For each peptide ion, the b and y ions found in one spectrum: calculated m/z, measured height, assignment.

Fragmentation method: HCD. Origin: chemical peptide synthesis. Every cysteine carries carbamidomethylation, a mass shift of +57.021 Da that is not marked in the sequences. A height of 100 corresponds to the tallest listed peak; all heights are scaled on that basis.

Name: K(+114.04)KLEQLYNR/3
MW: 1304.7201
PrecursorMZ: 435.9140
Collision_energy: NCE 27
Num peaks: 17
175.119 12 y1
226.616 9 y3++
283.158 5 y4++
289.162 21 y2
307.187 2 b4++
347.188 2 y5++
371.216 3 b5++
452.225 100 y3
532.298 9 y8++
565.309 58 y4
566.311 16 b8++
613.367 4 b4
693.368 12 y5
741.425 10 b5
822.410 5 y6
854.509 2 b6
935.495 12 y7

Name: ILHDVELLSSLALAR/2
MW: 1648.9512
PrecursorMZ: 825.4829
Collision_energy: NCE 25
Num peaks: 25
175.119 3 y1
246.156 5 y2
359.240 4 y3
364.234 17 b3
430.277 5 y4
467.274 3 b8++
479.261 12 b4
543.361 3 y5
578.330 15 b5
630.393 8 y6
707.372 13 b6
712.399 100 y13++
717.425 21 y7
768.941 10 y14++
820.456 13 b7
830.509 17 y8
933.540 14 b8
943.594 13 y9
1020.572 4 b9
1072.636 26 y10
1171.704 12 y11
1286.731 21 y12
1291.726 3 b12
1404.810 1 b13
1423.790 4 y13

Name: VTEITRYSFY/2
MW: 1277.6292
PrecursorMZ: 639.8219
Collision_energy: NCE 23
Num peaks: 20
182.081 84 y1
201.123 49 b2
329.150 61 y2
330.166 19 b3
416.182 5 y3
443.250 11 b4
475.751 9 b8++
539.764 4 y8++
549.285 21 b9++
579.245 5 y4
590.288 16 y9++
700.399 16 b6
735.346 19 y5
836.394 60 y6
863.462 19 b7
949.478 54 y7
950.494 58 b8
1078.520 100 y8
1097.563 61 b9
1179.568 26 y9